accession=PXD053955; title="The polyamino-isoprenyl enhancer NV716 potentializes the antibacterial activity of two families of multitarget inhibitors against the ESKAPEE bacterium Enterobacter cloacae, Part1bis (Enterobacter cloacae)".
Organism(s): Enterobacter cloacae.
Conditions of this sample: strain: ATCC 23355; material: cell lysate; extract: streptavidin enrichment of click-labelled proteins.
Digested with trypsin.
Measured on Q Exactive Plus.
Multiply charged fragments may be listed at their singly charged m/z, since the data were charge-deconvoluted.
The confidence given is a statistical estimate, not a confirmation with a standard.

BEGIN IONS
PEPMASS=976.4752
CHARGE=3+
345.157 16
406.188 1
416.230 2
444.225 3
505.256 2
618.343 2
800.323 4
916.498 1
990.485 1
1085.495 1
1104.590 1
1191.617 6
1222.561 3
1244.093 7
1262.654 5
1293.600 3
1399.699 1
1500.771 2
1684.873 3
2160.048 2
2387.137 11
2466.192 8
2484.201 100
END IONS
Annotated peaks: {"y_3 +C[+57.0215]AR": 406.188, "y_4 +V": 505.256, "y_5 +I": 618.343, "y_8 +GQI": 916.498, "y_10 +ST": 1104.590, "y_11 +S": 1191.617, "y_12 +A": 1262.654, "y_13 +H": 1399.699, "y_14 +T": 1500.771, "y_16 +AL": 1684.873, "y_23": 2387.137, "y_24 +P": 2484.201, "b_3 +TGW": 345.157, "b_4 +V": 444.225, "y_24-H2O": 2466.192, "a_4": 416.230}
Putative IDs:
1. TGWVPPMGSQSDALTHASSTGQIIVC[+57.0215]AR (good)
Mods: carbamidomethylation on C26
Calculated monoisotopic mass: 2926.4066 Da
Bonds covered: 13 of 27
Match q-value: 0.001
From protein: Recombination-associated protein RdgC (rdgC, A0ABD0BTH9)
Neutral mass: 2926.404 Da
Residues the ladder does not order: T1-W3, P6-D12, A13-L14, S19-T20, G21-I23, C26-R28